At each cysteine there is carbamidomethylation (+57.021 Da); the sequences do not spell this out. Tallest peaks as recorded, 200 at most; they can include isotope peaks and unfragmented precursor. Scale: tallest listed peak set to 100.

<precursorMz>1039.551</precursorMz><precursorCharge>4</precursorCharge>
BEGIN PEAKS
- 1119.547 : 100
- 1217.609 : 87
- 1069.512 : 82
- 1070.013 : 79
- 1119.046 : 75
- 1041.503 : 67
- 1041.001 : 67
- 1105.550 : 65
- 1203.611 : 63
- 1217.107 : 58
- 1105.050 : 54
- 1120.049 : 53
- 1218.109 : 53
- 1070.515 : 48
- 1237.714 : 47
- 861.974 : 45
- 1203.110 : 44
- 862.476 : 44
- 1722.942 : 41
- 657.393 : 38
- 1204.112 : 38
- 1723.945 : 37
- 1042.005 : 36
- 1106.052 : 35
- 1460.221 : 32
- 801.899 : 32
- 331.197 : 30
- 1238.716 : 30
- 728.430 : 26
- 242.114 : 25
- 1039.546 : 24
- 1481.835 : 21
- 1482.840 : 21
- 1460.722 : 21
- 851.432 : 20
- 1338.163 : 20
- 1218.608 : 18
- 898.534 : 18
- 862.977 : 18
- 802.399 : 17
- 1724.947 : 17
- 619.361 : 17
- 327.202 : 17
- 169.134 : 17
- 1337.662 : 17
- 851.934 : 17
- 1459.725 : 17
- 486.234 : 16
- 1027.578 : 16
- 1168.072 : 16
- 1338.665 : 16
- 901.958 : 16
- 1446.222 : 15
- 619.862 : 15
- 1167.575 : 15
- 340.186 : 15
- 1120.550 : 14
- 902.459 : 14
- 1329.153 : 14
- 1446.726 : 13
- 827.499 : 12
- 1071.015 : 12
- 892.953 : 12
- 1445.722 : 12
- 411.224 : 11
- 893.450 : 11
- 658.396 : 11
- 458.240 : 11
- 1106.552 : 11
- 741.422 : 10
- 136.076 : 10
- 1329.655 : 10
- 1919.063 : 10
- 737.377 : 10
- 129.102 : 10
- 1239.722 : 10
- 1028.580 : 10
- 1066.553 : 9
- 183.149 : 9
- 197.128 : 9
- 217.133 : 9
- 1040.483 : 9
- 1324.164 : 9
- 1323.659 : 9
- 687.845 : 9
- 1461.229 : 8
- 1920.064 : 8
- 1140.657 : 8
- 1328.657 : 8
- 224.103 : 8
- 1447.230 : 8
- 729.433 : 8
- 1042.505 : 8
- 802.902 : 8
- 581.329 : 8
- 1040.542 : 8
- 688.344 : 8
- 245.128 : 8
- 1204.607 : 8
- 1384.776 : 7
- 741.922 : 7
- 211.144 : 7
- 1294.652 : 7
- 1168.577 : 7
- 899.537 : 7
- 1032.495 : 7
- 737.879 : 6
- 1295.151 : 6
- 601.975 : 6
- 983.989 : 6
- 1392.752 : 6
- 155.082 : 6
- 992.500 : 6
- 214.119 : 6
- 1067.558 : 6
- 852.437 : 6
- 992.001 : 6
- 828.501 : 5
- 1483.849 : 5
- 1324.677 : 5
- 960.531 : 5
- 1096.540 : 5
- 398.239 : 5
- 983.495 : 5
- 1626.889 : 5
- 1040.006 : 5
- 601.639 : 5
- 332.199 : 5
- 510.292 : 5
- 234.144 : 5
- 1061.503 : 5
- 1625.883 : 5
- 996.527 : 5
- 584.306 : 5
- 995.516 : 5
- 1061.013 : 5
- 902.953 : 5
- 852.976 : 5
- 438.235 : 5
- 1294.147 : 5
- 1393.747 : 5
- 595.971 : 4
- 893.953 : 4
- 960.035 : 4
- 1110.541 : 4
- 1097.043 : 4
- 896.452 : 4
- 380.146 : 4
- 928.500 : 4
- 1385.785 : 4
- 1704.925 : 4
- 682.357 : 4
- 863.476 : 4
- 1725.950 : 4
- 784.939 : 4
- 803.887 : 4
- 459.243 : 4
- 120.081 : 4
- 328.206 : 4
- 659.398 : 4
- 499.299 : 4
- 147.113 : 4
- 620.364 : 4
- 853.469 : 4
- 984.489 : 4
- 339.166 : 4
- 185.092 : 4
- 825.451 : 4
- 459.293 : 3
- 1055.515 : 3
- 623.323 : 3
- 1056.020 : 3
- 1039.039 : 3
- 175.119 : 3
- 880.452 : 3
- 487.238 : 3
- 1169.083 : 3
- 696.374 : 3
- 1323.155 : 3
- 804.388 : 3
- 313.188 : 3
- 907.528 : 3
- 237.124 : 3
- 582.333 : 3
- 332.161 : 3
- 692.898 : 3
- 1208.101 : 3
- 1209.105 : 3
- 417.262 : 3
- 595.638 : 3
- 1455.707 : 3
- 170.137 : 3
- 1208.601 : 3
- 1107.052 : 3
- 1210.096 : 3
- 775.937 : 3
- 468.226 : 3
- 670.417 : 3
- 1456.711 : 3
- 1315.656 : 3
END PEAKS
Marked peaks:
- 147.113: y1 +K
- 234.144: y2 +S
- 331.197: y3 +P
- 459.293: y4 +K
- 657.393: y6 +PT
- 728.430: y7 +A
- 827.499: y8 +V
- 898.534: y9 +A
- 1027.578: y10 +E
- 1140.657: y11 +L
- 1237.714: y12 +P
- 619.361: y12++
- 1384.776: y13 +F
- 692.898: y13++
- 1481.835: y14 +P
- 741.422: y14++
- 784.939: y15++ +S
- 1625.883: y16 +G
- 1722.942: y17 +P
- 861.974: y17++
- 1919.063: y19 +PV
- 960.035: y19++
- 417.262: b3 +RFL
- 670.417: b5 +PR
- 928.500: b7 +EE
- 623.323: b10++ +GPY
- 687.845: b11++ +E
- 737.377: b12++ +V
- 801.899: b13++ +E
- 851.432: b14++ +V
- 901.958: b15++ +T
- 601.639: b15+++
- 983.495: b16++ +Y
- 1069.512: b18++ +DG
- 1119.046: b19++ +V
- 1167.575: b20++ +P
- 1217.107: b21++ +V
- 1294.147: b23++ +PG
- 1337.662: b24++ +S
- 1459.725: b26++ +PF
- 129.102: y1-H2O
- 313.188: y3-H2O
- 775.937: y15-H2O++
- 1704.925: y17-H2O
- 852.976: y17-H2O++
- 892.953: b15-H2O++
- 1032.495: b17-NH3++
- 1110.541: b19-NH3++
- 1208.101: b21-H2O++
- 1328.657: b24-H2O++
- 1039.546: p++++
- 155.082: internal GP
- 169.134: internal VP-CO
- 183.149: internal LP-CO
- 185.092: internal SP
- 197.128: internal VP
- 211.144: internal LP
- 217.133: internal PF-CO
- 224.103: internal PGS-H2O
- 242.114: internal PGS
- 245.128: internal PF
- 327.202: internal PTK
- 332.161: internal SPF
- 339.166: internal PGSP
- 340.186: internal PLE
- 380.146: internal TYD
- 398.239: internal APTK
- 411.224: internal PLEA
- 438.235: internal PVPGS
- 486.234: internal PGSPF
- 510.292: internal PLEAV
- 581.329: internal PLEAVA
- 584.306: internal PFPLE
- 120.081: imm(F)
- 136.076: imm(Y)
- 170.137: internal VP-CO isotope
- 328.206: internal PTK isotope
- 332.199: y3 isotope
- 487.238: internal PGSPF isotope
- 582.333: internal PLEAVA isotope
- 601.975: b15+++ isotope
- 619.862: y12++ isotope
- 620.364: y12++ 2nd isotope
- 658.396: y6 isotope
- 659.398: y6 2nd isotope
- 688.344: b11++ isotope
- 729.433: y7 isotope
- 737.879: b12++ isotope
- 741.922: y14++ isotope
- 802.399: b13++ isotope
- 802.902: b13++ 2nd isotope
- 828.501: y8 isotope
- 851.934: b14++ isotope
- 852.437: b14++ 2nd isotope
- 862.476: y17++ isotope
- 862.977: y17++ 2nd isotope
- 863.476: y17++ 3rd isotope
- 893.450: b15-H2O++ isotope
- 893.953: b15-H2O++ 2nd isotope
- 899.537: y9 isotope
- 902.459: b15++ isotope
- 902.953: b15++ 2nd isotope
- 960.531: y19++ isotope
- 983.989: b16++ isotope
- 984.489: b16++ 2nd isotope
- 1028.580: y10 isotope
- 1070.013: b18++ isotope
- 1070.515: b18++ 2nd isotope
- 1071.015: b18++ 3rd isotope
- 1119.547: b19++ isotope
- 1120.049: b19++ 2nd isotope
- 1120.550: b19++ 3rd isotope
- 1168.072: b20++ isotope
- 1168.577: b20++ 2nd isotope
- 1169.083: b20++ 3rd isotope
- 1208.601: b21-H2O++ isotope
- 1209.105: b21-H2O++ 2nd isotope
- 1217.609: b21++ isotope
- 1218.109: b21++ 2nd isotope
- 1218.608: b21++ 3rd isotope
- 1238.716: y12 isotope
- 1239.722: y12 2nd isotope
- 1294.652: b23++ isotope
- 1295.151: b23++ 2nd isotope
- 1329.153: b24-H2O++ isotope
- 1329.655: b24-H2O++ 2nd isotope
- 1338.163: b24++ isotope
- 1338.665: b24++ 2nd isotope
- 1385.785: y13 isotope
- 1460.221: b26++ isotope
- 1460.722: b26++ 2nd isotope
- 1461.229: b26++ 3rd isotope
- 1482.840: y14 isotope
- 1483.849: y14 2nd isotope
- 1626.889: y16 isotope
- 1723.945: y17 isotope
- 1724.947: y17 2nd isotope
- 1725.950: y17 3rd isotope
- 1920.064: y19 isotope
Leading candidate: RFLPREEGPYEVEVTYDGVPVPGSPFPLEAVAPTKPSK, probability 99%
Calculated monoisotopic mass: 4154.1364 Da | Bonds covered: 29 of 37 | From protein: Filamin-A (FLNA, P21333) | Residues: 1032-1069 | Measured neutral mass: 4154.175 Da

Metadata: In terms of species, the sample is from Homo sapiens. Recorded for this sample: clinical group: histologically normal; time: adult; material: natural killer cells; extract: basic reversed-phase peptide fractionation; method: basic reversed-phase fractionation, LTQ Orbitrap Elite; fraction: 17. Fragmented using HCD.